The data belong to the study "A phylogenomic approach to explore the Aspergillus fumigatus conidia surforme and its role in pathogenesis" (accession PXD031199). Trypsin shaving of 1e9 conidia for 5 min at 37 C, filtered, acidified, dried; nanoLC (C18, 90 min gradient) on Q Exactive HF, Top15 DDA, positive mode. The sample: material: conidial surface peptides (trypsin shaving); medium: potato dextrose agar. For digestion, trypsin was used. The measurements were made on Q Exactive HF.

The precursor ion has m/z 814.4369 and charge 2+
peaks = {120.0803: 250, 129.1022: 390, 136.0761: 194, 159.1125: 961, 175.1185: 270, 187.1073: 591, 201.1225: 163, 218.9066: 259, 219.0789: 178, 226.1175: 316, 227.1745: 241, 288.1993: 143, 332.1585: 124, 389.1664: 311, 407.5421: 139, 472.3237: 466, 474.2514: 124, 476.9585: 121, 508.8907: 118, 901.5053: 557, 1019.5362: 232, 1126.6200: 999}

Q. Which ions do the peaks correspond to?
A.
ion	m/z
y10	1126.6200
a2	159.1125
b2	187.1073
y8	901.5053
y4	472.3237
int. PQ	226.1175
b4	389.1664
y1	175.1185
int. II	227.1745
y2	288.1993

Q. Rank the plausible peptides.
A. SVSDLPQSQVDAIIR (99%)

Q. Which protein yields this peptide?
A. Zn(2)-C6 fungal-type domain-containing protein (ALT_6191, A0AAN4TC63, Aspergillus lentulus), residues 19 to 33 (not unique: other genes encoding it, 3).